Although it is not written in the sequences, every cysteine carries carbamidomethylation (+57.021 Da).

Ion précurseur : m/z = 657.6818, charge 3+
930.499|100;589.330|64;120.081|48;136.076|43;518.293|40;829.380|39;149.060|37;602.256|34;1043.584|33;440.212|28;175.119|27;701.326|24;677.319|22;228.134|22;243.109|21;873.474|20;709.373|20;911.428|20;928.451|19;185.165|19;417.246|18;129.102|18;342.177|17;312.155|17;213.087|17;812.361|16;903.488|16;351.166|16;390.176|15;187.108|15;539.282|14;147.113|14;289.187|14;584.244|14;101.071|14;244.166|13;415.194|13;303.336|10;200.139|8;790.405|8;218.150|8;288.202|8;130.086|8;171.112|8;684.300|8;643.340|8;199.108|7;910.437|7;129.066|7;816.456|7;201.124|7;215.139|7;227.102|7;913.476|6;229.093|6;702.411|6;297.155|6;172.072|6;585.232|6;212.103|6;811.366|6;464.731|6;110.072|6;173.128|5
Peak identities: y1 at 147.113; y2 at 218.150; y3 at 289.187; y5 at 417.246; y6 at 518.293; y7 at 589.330; y8 at 702.411; y9 at 816.456; y10 at 873.474; y11 at 930.499; y12 at 1043.584; b2 at 243.109; b3 at 390.176; b5 at 602.256; b6 at 701.326; b7 at 829.380; b8 at 928.451; y1-H2O at 129.102; y1-NH3 at 130.086; y2-H2O at 200.139; y2-NH3 at 201.124; y11-NH3 at 913.476; b5-H2O at 584.244; b5-NH3 at 585.232; b6-NH3 at 684.300; b7-H2O at 811.366; b7-NH3 at 812.361; b8-H2O at 910.437; b8-NH3 at 911.428; a1 at 101.071; internal GA at 129.066; internal IG at 171.112; internal GN at 172.072; internal PD at 213.087; internal VQ at 228.134; internal GGN at 229.093; internal PDV at 312.155; internal IGGN at 342.177; internal PDVQ at 440.212; internal PDVQV at 539.282; imm F at 120.081
Interpretation: QNFPDVQVIGGNIATGAAAK [99%]
Calculated mass: 1970.0221 Da; Share of listed intensity explained: 71%; Residues whose order the peaks leave open: Q1-N2, P4-D5, G16-A17

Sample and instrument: Digestion enzyme: trypsin. The peptides were measured on Q Exactive HF.